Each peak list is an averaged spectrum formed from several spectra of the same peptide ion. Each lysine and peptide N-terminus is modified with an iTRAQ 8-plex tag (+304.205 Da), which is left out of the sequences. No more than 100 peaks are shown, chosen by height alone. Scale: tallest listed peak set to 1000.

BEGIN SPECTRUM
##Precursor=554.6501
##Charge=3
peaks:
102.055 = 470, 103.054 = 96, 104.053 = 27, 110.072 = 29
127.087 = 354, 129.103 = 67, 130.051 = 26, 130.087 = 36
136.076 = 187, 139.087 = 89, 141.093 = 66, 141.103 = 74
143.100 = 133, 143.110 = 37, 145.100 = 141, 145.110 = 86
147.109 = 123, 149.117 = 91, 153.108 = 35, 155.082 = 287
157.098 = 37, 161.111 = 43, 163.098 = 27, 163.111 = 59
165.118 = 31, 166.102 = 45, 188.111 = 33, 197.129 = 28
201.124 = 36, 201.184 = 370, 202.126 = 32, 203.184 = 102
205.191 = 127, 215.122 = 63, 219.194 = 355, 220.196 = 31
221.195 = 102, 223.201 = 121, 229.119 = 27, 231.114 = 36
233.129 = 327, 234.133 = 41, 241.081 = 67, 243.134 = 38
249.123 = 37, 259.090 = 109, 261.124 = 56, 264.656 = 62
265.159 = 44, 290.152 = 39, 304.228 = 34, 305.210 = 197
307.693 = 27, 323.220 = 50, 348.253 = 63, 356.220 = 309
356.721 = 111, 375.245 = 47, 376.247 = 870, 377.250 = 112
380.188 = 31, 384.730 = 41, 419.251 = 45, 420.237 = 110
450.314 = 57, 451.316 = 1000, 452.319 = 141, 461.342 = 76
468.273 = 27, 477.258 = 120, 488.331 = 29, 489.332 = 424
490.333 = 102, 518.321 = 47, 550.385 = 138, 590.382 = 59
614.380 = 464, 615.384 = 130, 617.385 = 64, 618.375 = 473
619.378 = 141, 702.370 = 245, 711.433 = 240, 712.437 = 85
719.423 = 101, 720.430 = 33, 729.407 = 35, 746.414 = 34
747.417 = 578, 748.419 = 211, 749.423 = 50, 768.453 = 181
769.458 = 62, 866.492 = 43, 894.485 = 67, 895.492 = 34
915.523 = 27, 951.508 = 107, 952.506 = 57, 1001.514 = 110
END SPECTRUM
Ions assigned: 102.06 [imm E]; 127.09 [internal-GP-28]; 136.08 [imm Y]; 155.08 [internal-GP]; 233.13 [internal-PY-28]; 234.13 [internal-PY-28+i]; 241.08 [internal-EE-18]; 243.13 [internal-IE]; 259.09 [internal-EE]; 261.12 [internal-PY]; 305.21 [cleaved tag]; 307.69 [y2(2+)]; 348.25 [a1]; 356.22 [y3(2+)]; 356.72 [y3(2+)+i]; 376.25 [b1]; 377.25 [b1+i]; 384.73 [y4(2+)]; 451.32 [y1]; 452.32 [y1+i]; 461.34 [a2]; 489.33 [b2]; 490.33 [b2+i]; 590.38 [a3]; 614.38 [y2]; 615.38 [y2+i]; 618.38 [b3]; 619.38 [b3+i]; 711.43 [y3]; 712.44 [y3+i]; 719.42 [a4]; 720.43 [a4+i]; 729.41 [b4-18]; 747.42 [b4]; 748.42 [b4+i]; 749.42 [b4+2i]; 768.45 [y4]; 769.46 [y4+i]; 866.49 [a5]; 894.49 [b5]; 895.49 [b5+i]; 915.52 [y5]; 951.51 [b6]; 952.51 [b6+i]
Top hit: AIEEFGPYK
Est. probability: 0.99
Mods: only the fixed ones | Formula: C64[13C]14H120N16[15N]2O21 | Theoretical neutral mass: 1660.9286 Da | Residues the ladder does not order: none

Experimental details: Derived from Escherichia coli. Method used for fragmentation: HCD.